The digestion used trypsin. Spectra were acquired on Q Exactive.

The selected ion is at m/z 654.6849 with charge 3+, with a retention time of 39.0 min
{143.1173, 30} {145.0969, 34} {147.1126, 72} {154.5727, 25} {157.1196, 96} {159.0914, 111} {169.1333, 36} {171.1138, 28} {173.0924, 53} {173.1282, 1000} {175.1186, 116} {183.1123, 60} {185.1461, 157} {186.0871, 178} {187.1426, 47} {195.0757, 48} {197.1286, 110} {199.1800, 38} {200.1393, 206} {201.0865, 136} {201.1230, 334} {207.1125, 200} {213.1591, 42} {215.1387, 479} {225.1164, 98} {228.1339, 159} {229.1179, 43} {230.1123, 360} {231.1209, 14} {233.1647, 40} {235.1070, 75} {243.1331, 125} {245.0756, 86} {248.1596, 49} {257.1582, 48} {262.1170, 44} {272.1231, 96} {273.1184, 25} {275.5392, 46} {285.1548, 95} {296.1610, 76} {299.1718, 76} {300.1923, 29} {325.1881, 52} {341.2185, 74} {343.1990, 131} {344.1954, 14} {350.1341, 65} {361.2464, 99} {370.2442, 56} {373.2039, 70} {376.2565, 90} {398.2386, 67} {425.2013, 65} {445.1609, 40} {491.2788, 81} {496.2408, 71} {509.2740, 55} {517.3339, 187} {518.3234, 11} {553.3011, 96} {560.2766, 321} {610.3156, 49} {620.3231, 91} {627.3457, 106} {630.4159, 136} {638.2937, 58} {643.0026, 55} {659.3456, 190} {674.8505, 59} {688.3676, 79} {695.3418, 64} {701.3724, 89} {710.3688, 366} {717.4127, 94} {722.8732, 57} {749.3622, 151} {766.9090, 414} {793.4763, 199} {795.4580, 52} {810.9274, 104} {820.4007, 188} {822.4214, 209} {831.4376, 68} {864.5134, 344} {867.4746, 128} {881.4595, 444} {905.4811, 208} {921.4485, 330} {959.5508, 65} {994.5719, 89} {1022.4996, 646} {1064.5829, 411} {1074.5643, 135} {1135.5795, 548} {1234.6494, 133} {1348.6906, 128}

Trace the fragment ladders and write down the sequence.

The 3+ precursor ion, m/z 654.6849, has neutral mass 1961.033 Da.

Reading the y ions from the C-terminus, with water plus a proton (19.018) as the start:
y1 147.1126: +128.0948 = K
y2 248.1596: +101.0470 = T
y3 376.2565: +128.0969 = K
y4 491.2788: +115.0223 = D
y5 620.3231: +129.0443 = E
y6 749.3622: +129.0391 = E
y7 820.4007: +71.0385 = A
y8 921.4485: +101.0478 = T
y9 1022.4996: +101.0511 = T
y10 1135.5795: +113.0799 = L/I
y11 1234.6494: +99.0699 = V
y12 1348.6906: +114.0412 = N
Remaining mass between the last y ion and MH+: 613.35 = an unassigned stretch

Combined: [613.35 Da]NVLTTAEEDKTK. These steps give only the mass of each gap. Leu and Ile weigh the same, so both are written L.

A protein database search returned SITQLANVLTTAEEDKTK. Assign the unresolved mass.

The gap of 613.35 is SITQLA, calculated 613.344.
The whole peptide comes to 1961.032 Da, against 1961.033 measured.

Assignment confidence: near certain, 99%
Annotation:
TA-CO internal: 145.0969
y1: 147.1126
TA internal: 173.0924
a2: 173.1282
b2-H2O: 183.1123
AN internal: 186.0871
IT-CO internal: 187.1426
IT-H2O internal: 197.1286
AE internal: 201.0865
b2: 201.1230
VL internal: 213.1591
IT internal: 215.1387
TQ internal: 230.1123
ED internal: 245.0756
y2: 248.1596
ANV internal: 285.1548
LAN internal: 299.1718
ITQ-H2O internal: 325.1881
ITQ internal: 343.1990
y3: 376.2565
LANV internal: 398.2386
y4: 491.2788
y5: 620.3231
y12^2+: 674.8505
y13^2+: 710.3688
y6: 749.3622
y14^2+: 766.9090
y7: 820.4007
y15-NH3^2+: 822.4214
y16^2+: 881.4595
y8: 921.4485
y9: 1022.4996
y10: 1135.5795
y11: 1234.6494
y12: 1348.6906